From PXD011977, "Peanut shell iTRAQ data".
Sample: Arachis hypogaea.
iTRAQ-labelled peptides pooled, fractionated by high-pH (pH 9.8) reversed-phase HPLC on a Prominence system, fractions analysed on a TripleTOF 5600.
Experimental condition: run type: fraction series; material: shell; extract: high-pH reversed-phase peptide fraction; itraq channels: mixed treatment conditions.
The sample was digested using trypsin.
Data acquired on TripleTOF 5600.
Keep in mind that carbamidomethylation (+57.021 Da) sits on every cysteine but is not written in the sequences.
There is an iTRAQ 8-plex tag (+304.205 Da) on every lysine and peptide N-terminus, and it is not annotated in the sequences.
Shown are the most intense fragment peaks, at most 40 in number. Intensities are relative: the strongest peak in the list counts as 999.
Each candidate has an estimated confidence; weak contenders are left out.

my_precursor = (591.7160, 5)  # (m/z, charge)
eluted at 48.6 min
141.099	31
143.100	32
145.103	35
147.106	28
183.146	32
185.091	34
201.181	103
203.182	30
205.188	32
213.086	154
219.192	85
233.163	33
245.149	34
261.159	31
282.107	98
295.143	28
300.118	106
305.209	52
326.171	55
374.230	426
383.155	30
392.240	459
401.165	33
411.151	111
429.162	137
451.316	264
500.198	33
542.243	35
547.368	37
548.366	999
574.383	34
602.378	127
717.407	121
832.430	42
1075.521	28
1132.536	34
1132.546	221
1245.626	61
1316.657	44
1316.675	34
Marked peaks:
451.316	y(1) +K
548.366	y(2) +P
392.240	b(1) +S
602.378	b(3) +PI
717.407	b(4) +D
832.430	b(5) +N[+0.9840]
1075.521	b(8) +GAD
1132.546	b(9) +G
1245.626	b(10) +I
1316.657	b(11) +A
574.383	a(3)
185.091	int(PD-CO)
213.086	int(PD)
233.163	int(FI-CO)
261.159	int(FI)
282.107	int(PDS-H2O)
295.143	int(FF)
300.118	int(PDS)
326.171	int(PID)
401.165	int(IDN[+0.9840]G)
429.162	int(PDSE)
542.243	int(PDSEI)
305.209	intact tag
Peptide: SPIDN[+0.9840]GADGIAFFIAAPDSEIPK (0.90)
PTMs: deamidation on N5
Formula: C120[13C]14H208N30[15N]2O42
Precursor error: -3.3 ppm
Residues the ladder does not order: P2-I3, G6-D8, F12-I21